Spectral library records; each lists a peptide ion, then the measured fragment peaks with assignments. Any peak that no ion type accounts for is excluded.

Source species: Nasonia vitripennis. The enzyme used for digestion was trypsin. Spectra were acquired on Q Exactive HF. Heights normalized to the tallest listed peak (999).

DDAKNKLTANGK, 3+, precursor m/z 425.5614
129.102 921 y1-H2O
130.086 96 y1-NH3
147.113 129 y1
186.125 30 y2-H2O
200.139 147 int(AK)
203.066 276 a2
204.134 137 y2
231.061 354 b2
243.144 64 int(KN)
301.151 39 y3-NH3
302.177 26 y6++
318.177 246 y3
348.877 112 y10+++
349.210 119 y10+++ isotope
371.243 33 int(KNK)
372.186 38 y4-NH3
384.207 139 b7-H2O++
387.218 87 y11+++
389.214 276 y4
393.209 121 b7++
419.555 85 parent-H2O+++
419.887 115 parent-NH3+++
423.245 92 y8++
442.277 107 int(AKNK)
472.251 81 y5-H2O
473.240 39 y5-NH3
478.780 40 y9-NH3++
487.292 188 y9++
490.262 999 y5
513.808 28 y10-H2O++
514.300 75 y10-NH3++
522.812 322 y10++
527.209 35 b5-NH3
544.235 101 b5
580.323 69 y11++
585.335 30 y6-H2O
603.347 203 y6
655.311 34 b6-NH3
672.327 104 b6
845.488 92 y8
Confidence in the match: 99%